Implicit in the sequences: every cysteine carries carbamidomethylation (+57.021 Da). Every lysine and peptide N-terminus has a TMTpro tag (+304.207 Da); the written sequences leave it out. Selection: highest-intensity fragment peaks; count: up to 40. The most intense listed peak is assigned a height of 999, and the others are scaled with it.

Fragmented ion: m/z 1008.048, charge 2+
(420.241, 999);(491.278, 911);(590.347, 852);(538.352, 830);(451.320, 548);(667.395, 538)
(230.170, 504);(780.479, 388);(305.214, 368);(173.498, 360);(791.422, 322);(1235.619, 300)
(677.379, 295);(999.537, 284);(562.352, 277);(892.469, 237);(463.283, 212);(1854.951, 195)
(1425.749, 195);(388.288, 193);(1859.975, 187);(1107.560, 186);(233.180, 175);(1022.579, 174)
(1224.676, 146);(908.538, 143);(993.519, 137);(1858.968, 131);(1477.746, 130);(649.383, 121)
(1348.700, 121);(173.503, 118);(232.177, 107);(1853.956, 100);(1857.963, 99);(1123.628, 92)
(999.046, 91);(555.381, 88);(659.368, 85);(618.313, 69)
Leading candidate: DAVSNTTNQLESK (0.99)
PTMs: only the fixed ones
Share of listed intensity explained: 79%
Protein match: Kinectin 1 (Ktn1, A0A8I6A4W2)
Taxon: Rattus norvegicus
Measured neutral mass: 2014.081 Da
Residues the ladder does not order: none
What each peak is: {"tag ion": 305.214, "b1": 420.241, "y1": 451.320, "a2": 463.283, "b2": 491.278, "y2": 538.352, "a3": 562.352, "b3": 590.347, "y3-H2O": 649.383, "b4-H2O": 659.368, "y3": 667.395, "b4": 677.379, "y4": 780.479, "b5": 791.422, "b6": 892.469, "y5": 908.538, "b7": 993.519, "parent-H2O(2+)": 999.046, "parent-NH3(2+)": 999.537, "y6": 1022.579, "b8": 1107.560, "y7": 1123.628, "y8": 1224.676, "b9": 1235.619, "b10": 1348.700, "y10": 1425.749, "b11": 1477.746}

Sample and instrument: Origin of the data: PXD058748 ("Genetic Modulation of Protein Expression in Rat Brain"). The sample was sourced from Rattus norvegicus. Protein cleavage by trypsin. The mass spectrometer used was Orbitrap Fusion, with HCD as the fragmentation method.